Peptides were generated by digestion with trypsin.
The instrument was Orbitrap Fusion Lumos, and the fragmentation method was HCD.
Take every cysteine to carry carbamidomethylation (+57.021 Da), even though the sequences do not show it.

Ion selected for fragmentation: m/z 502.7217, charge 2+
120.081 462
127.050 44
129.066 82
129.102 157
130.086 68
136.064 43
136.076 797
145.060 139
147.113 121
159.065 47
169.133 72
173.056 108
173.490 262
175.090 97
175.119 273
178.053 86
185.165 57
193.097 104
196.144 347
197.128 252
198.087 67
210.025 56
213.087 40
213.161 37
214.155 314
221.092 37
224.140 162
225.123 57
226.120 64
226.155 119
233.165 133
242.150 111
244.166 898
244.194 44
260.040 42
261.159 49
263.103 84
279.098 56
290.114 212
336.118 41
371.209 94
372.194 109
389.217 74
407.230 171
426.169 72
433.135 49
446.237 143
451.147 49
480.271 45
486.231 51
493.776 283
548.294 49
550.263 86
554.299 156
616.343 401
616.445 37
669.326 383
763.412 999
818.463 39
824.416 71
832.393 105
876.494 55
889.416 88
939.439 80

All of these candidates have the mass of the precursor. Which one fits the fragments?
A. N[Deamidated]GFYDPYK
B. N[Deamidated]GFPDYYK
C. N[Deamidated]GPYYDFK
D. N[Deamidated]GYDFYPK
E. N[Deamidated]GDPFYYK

(D)

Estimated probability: 99%
Peak assignments: 120.081 = imm(F) | 129.102 = y1-H2O | 130.086 = y1-NH3 | 136.076 = imm(Y) | 145.060 = a2 | 147.113 = y1 | 173.056 = b2 | 226.155 = y2-H2O | 244.166 = y2 | 336.118 = b3 | 389.217 = y3-H2O | 407.230 = y3 | 426.169 = internal YDF | 433.135 = b4-H2O | 451.147 = b4 | 554.299 = y4 | 669.326 = y5 | 832.393 = y6 | 889.416 = y7